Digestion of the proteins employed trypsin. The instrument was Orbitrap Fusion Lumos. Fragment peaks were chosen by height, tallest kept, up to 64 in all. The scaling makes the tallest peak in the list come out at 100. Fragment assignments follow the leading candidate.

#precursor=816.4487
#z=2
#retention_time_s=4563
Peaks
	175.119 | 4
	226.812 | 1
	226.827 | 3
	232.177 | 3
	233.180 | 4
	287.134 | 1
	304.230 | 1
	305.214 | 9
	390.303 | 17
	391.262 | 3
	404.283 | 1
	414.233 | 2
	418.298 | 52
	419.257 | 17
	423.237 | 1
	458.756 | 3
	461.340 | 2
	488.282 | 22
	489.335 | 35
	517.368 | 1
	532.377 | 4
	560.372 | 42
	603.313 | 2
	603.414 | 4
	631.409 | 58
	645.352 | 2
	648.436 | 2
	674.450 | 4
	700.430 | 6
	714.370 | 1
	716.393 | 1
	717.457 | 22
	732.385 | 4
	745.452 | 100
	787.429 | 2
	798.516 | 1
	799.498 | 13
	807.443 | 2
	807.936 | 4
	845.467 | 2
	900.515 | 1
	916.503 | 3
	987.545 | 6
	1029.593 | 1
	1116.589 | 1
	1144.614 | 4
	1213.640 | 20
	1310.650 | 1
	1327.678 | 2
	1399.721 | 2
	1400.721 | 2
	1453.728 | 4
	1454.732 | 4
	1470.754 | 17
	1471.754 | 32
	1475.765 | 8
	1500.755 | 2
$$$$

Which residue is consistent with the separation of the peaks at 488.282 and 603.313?
The match is aspartate (D): gap 115.031, residue mass 115.027.

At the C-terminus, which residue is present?
R, arginine.

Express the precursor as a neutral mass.
1630.883 Da [(m/z − 1.00728) × 2].

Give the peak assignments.
175.12 [y1] | 287.13 [y2-NH3] | 305.21 [cleaved tag] | 391.26 [a1] | 419.26 [b1] | 488.28 [y4] | 603.31 [y5] | 645.35 [b3] | 714.37 [b4-H2O] | 716.39 [y6] | 732.39 [b4] | 787.43 [y7] | 807.44 [parent-H2O²⁺] | 807.94 [parent-NH3²⁺] | 845.47 [b5] | 900.52 [y8] | 916.50 [b6] | 987.55 [y9] | 1029.59 [b7] | 1116.59 [y10] | 1144.61 [b8] | 1213.64 [y11]

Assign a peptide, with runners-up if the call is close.
- [+304.2071]-NPESLALDAIER (prob. 0.99)

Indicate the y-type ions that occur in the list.
y1, y4, y5, y6, y7, y8, y9, y10 and y11.

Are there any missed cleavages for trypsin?
No missed sites.

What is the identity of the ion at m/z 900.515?
m/z 900.515 represents y8, namely the last 8 residues (LALDAIER), charge 1+.

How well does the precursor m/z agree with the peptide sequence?
Computed m/z 816.4498, giving -1.4 ppm error.